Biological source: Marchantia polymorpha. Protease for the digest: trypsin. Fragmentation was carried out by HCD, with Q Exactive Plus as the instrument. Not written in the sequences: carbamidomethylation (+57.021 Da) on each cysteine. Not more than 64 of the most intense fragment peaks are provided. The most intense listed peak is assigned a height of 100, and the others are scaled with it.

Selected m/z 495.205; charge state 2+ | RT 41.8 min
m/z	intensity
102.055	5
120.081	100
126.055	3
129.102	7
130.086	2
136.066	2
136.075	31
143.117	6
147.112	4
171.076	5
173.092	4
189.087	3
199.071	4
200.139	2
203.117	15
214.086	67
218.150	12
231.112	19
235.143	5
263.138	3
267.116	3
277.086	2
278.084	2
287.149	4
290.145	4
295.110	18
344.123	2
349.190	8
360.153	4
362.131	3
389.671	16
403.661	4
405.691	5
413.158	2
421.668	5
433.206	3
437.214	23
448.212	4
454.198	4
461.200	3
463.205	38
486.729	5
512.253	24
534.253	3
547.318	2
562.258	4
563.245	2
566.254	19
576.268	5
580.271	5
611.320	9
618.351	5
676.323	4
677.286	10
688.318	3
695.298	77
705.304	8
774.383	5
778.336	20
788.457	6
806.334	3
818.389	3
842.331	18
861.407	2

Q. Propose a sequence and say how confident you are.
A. FM(ox)EEFRD
Probability: 99%
Could also be: none

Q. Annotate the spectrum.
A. 120.081 F immonium; 695.298 y5; 463.205 precursor-CH4SO²⁺; 437.214 y3; 778.336 y6-CH4SO; 231.112 b2-CH4SO; 566.254 y4; 842.331 y6; 295.110 b2; 389.671 y6-CH4SO²⁺; 677.286 y5-H2O; 421.668 y6²⁺; 102.055 E immonium; 290.145 y2; 562.258 int. EEFR; 360.153 b3-CH4SO; 267.116 a2; 277.086 int. M(ox)E; 413.158 y6-NH3²⁺

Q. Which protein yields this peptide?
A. alanine transaminase (AXG93_4620s2190, A0A176VX62), residues 525 to 531.